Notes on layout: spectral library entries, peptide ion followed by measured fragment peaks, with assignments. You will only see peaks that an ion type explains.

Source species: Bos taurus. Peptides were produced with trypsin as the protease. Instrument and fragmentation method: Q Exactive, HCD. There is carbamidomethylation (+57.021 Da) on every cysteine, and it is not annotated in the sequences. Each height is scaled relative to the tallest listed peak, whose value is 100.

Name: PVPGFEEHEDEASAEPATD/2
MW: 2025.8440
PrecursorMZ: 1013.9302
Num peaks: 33
141.102 8 PA-CO internal
169.097 21 PA internal
169.133 21 a(2)
173.092 3 AT internal
197.129 9 b(2)
217.083 4 y(2)-H2O
235.092 21 y(2)
252.135 5 PAT-H2O internal
270.145 18 PAT internal
288.119 5 y(3)-H2O
298.140 3 AEP internal
306.132 6 y(3)
385.171 31 y(4)-H2O
403.182 100 y(4)
532.227 8 y(5)
700.785 3 y(13) 2+
812.846 6 b(15) 2+
861.364 3 b(16) 2+
893.419 3 b(8)
906.860 4 y(17)-H2O 2+
915.875 6 y(17) 2+
1022.472 3 b(9)
1137.482 3 b(10)
1266.536 4 b(11)
1337.570 7 b(12)
1400.538 4 y(13)
1424.611 5 b(13)
1477.623 4 b(14)-H2O
1495.645 7 b(14)
1596.693 3 a(15)
1606.661 3 b(15)-H2O
1624.669 49 b(15)
1830.743 8 y(17)
Chance of being right: 0.99